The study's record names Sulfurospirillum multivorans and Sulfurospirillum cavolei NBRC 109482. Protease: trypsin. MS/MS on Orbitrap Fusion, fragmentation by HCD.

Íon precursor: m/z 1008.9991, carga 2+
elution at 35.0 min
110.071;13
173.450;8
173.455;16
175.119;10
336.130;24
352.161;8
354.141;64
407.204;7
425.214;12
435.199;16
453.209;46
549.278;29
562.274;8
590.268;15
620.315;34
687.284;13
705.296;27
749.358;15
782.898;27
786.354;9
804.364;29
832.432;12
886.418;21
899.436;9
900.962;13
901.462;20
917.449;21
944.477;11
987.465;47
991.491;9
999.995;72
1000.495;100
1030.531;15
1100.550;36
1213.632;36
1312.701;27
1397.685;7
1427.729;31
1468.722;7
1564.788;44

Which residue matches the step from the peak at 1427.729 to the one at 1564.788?
gap=137.059; residue=histidine (H); residue mass=137.059

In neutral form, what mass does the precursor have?
The expression (m/z − 1.00728) × 2 evaluates to 2015.984 Da.

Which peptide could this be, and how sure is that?
ESHVHDVIITHEAPNYR (0.99)

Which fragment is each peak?
| m/z | ion |
|---|---|
| 175.12 | y1 |
| 549.28 | y4 |
| 620.32 | y5 |
| 749.36 | y6 |
| 886.42 | y7 |
| 987.47 | y8 |
| 1100.55 | y9 |
| 1213.63 | y10 |
| 1312.70 | y11 |
| 1427.73 | y12 |
| 1564.79 | y13 |
| 782.90 | y13²⁺ |
| 832.43 | y14²⁺ |
| 900.96 | y15²⁺ |
| 944.48 | y16²⁺ |
| 354.14 | b3 |
| 453.21 | b4 |
| 590.27 | b5 |
| 705.30 | b6 |
| 804.36 | b7 |
| 917.45 | b8 |
| 1030.53 | b9 |
| 1397.69 | b12 |
| 1468.72 | b13 |
| 336.13 | b3-H2O |
| 435.20 | b4-H2O |
| 687.28 | b6-H2O |
| 786.35 | b7-H2O |
| 899.44 | b8-H2O |
| 425.21 | a4 |
| 562.27 | a5 |
| 1000.00 | precursor-H2O²⁺ |
| 352.16 | internal-VHD |
| 110.07 | H immonium |
| 901.46 | y15²⁺+i |
| 1000.50 | precursor-H2O²⁺+i |

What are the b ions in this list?
b3, b4, b5, b6, b7, b8, b9, b12 and b13.

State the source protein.
Inosine-5'-monophosphate dehydrogenase (guaB, A0A2D3WE20, Sulfurospirillum cavolei), residues 464 to 480 (other genes whose proteins hold it: 1).

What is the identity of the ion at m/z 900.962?
It is y15²⁺ at m/z 900.962: the last 15 residues (HVHDVIITHEAPNYR), charge 2+.